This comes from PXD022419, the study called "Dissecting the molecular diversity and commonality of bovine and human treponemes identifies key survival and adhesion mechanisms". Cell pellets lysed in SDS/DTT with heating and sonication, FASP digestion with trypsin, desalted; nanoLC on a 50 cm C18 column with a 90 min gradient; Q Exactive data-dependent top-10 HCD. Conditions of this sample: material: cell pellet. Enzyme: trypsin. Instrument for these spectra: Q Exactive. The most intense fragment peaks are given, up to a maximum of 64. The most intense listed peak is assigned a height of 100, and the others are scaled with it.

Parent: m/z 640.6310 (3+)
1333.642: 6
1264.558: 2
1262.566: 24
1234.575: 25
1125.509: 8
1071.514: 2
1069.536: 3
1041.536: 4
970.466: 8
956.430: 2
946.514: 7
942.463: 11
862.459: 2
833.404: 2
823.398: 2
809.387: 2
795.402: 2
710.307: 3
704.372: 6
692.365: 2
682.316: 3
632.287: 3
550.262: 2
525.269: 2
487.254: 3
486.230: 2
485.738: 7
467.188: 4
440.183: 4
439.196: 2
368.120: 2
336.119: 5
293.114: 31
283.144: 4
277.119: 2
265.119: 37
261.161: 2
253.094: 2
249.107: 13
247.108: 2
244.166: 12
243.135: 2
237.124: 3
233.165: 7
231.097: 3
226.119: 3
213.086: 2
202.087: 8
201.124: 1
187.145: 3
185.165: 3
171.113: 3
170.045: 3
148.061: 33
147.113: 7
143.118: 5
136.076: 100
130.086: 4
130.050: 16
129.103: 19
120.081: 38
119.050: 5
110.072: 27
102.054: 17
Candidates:
1. YEFLDKVDDHVFYTE, strong, 90%
Theoretical neutral mass: 1918.8625 Da; Precursor error: +4.5 ppm; Matched intensity: 68%; Bonds covered: 6 of 14; Protein match: NAD-dependent epimerase/dehydratase family protein (gne, A0A0B7GSC4)
Peak identities: immonium E at 102.05 | immonium H at 110.07 | immonium F at 120.08 | y1-H2O at 130.05 | immonium Y at 136.08 | y1 at 148.06 | y2-H2O at 231.10 | int. FL-CO at 233.17 | y2 at 249.11 | int. DH at 253.09 | int. FL at 261.16 | a2 at 265.12 | int. EF at 277.12 | b2 at 293.11 | int. DDH at 368.12 | b3 at 440.18 | int. VDDH at 467.19 | b9 at 1125.51 | y10-H2O at 1234.58 | b10 at 1262.57